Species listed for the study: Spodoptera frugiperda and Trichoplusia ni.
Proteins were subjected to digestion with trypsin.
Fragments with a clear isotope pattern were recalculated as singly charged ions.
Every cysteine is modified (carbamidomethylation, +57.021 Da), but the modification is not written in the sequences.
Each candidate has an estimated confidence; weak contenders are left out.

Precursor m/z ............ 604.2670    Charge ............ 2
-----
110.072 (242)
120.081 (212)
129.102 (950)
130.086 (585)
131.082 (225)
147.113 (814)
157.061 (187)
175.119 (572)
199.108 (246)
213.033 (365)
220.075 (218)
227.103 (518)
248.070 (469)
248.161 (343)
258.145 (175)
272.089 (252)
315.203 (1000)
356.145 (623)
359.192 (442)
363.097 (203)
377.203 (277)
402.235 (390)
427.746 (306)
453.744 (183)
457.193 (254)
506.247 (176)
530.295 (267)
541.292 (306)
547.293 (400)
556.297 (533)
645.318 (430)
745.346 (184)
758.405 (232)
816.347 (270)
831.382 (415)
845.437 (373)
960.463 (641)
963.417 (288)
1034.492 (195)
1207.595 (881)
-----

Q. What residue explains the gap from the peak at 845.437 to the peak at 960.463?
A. The gap comes to 115.026. The residue that fits is aspartate (D), residue mass 115.027.

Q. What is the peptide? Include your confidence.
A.
1. SCDSLDQSPAK - 0.99

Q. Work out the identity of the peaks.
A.
315.203 y3
129.102 y1-H2O
147.113 y1
960.463 y9
130.086 y1-NH3
248.070 b2
645.318 y6
402.235 y4
845.437 y8
530.295 y5
758.405 y7
220.075 a2
363.097 b3